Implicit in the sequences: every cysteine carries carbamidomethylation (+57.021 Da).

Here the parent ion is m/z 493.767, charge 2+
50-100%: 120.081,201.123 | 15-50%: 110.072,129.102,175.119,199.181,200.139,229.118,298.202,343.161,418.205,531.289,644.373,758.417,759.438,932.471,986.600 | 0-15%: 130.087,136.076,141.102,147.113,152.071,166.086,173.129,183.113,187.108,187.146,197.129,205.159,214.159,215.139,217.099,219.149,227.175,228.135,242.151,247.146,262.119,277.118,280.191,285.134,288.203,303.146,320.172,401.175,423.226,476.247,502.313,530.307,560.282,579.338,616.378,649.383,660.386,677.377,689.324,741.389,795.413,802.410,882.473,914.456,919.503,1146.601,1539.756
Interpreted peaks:
ion	m/z
y1	175.119
y3	418.205
y4	531.289
y5	644.373
y6	758.417
b2	229.118
b3	343.161
y3-NH3	401.175
y6-NH3	741.389
a2	201.123
Interpretation: DLNLINER
Est. probability: 55%
Lower-ranked matches: DINLINER (prob. 40%)

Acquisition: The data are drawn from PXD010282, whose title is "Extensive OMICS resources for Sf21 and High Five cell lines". The study covers Spodoptera frugiperda and Trichoplusia ni. Experimental condition: strain: Sf21; material: cells; extract: tryptic peptides, high pH reversed-phase prefractionated; method: MaxQuant Andromeda peak list, HCD FTMS. The peptides result from digestion with trypsin. Fragments with a clear isotope pattern were recalculated as singly charged ions.